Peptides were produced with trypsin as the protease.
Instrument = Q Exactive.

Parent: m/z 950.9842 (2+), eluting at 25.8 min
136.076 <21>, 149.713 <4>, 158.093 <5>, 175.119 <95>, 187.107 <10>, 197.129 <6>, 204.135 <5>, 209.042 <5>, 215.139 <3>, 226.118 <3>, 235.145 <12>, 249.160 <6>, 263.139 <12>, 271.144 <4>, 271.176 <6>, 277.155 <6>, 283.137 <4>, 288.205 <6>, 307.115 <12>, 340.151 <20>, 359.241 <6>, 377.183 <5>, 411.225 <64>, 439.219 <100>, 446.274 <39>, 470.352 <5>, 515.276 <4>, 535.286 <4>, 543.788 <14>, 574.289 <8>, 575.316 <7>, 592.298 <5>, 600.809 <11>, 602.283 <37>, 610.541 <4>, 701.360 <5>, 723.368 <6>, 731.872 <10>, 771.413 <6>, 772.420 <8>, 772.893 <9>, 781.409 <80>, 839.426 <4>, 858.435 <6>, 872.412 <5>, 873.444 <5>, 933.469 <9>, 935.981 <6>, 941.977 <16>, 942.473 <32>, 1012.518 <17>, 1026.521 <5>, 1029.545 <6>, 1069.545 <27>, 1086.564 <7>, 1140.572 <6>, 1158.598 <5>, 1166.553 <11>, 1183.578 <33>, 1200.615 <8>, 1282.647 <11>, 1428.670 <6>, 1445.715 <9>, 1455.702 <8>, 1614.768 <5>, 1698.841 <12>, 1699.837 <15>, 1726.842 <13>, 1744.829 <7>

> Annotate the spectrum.
175.119 (y1 +R), 288.205 (y2 +I), 359.241 (y3 +A), 446.274 (y4 +S), 575.316 (y5 +E), 1029.545 (y10), 515.276 (y10++), 1086.564 (y11 +G), 543.788 (y11++), 1200.615 (y12 +N), 600.809 (y12++), 731.872 (y14++ +YV), 781.409 (y15++ +V), 340.151 (b3 +[Gln->pyro-Glu]-QID), 439.219 (b4 +V), 602.283 (b5 +Y), 872.412 (b8 +VNG), 1726.842 (b17), 158.093 (y1-NH3), 271.176 (y2-NH3), 771.413 (y7-NH3), 1012.518 (y10-NH3), 1069.545 (y11-NH3), 1183.578 (y12-NH3), 592.298 (y12-NH3++), 1282.647 (y13-NH3), 1445.715 (y14-NH3), 723.368 (y14-NH3++), 772.893 (y15-NH3++), 197.129 (a2), 411.225 (a4), 574.289 (a5), 1698.841 (a17), 941.977 (precursor-H2O++), 942.473 (precursor-NH3++), 235.145 (internal VY-CO), 263.139 (internal VY), 377.183 (internal YVN), 136.076 (Imm-Y), 1699.837 (a17 iso1)

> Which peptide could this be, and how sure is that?
[Gln->pyro-Glu]-QIDVYVNGPGSGRESAIR
Reliability: almost certain

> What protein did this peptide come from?
Small ribosomal subunit protein uS11 (rpsK, A0A0K2G9W5), residues 79 to 96.

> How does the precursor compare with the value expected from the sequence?
The calculated m/z comes out at 950.9792, for an error of +5.2 ppm.